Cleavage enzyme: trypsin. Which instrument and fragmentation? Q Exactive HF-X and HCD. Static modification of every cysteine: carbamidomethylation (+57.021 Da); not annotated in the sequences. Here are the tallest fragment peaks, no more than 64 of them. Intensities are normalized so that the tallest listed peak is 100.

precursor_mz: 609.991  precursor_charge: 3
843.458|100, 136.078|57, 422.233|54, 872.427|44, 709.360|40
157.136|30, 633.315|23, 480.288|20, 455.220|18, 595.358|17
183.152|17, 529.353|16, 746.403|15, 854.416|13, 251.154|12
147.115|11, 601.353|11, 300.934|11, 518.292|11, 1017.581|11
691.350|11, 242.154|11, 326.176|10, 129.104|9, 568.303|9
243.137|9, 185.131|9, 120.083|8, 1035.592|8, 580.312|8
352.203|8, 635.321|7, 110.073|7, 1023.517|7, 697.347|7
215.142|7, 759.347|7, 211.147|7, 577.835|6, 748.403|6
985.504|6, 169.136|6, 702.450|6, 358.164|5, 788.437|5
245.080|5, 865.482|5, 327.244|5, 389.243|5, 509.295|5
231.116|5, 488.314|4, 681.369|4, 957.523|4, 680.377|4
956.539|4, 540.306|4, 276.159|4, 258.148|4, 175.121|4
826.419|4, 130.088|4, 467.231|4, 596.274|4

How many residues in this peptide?
The peptide has 15 residues.

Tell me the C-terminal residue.
Lysine, K.

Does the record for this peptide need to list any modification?
No reportable modification.

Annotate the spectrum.
m/z 843.46: y(7)
m/z 136.08: Imm-Y
m/z 422.23: y(7)++
m/z 872.43: b(7)
m/z 709.36: b(6)
m/z 633.32: y(5)
m/z 455.22: int. PIDE
m/z 183.15: int. LP-CO
m/z 746.40: y(6)
m/z 854.42: b(7)-H2O
m/z 251.15: b(2)
m/z 147.12: y(1)
m/z 518.29: y(4)
m/z 691.35: b(6)-H2O
m/z 326.18: int. PID
m/z 129.10: y(1)-H2O
m/z 568.30: int. PIDEL
m/z 243.14: int. EL
m/z 580.31: b(5)
m/z 352.20: b(3)
m/z 110.07: Imm-H
m/z 697.35: int. PIDELE
m/z 215.14: int. TL
m/z 211.15: int. LP
m/z 985.50: b(8)
m/z 358.16: int. LDE
m/z 245.08: int. DE
m/z 389.24: y(3)
m/z 681.37: a(6)
m/z 957.52: a(8)
m/z 956.54: y(8)
m/z 276.16: y(2)
m/z 258.15: y(2)-H2O
m/z 130.09: y(1)-NH3
m/z 467.23: int. HTLD

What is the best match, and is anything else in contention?
1) IHTLDEYLPIDELEK [confident, 99%]

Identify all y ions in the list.
y1, y2, y3, y4, y5, y6, y7 and y8.

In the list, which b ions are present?
b2, b3, b5, b6, b7 and b8.

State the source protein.
M20/M25/M40 family metallo-hydrolase (MX635_07135, A0AAW8RD56, Carnobacterium divergens), residues 342 to 356.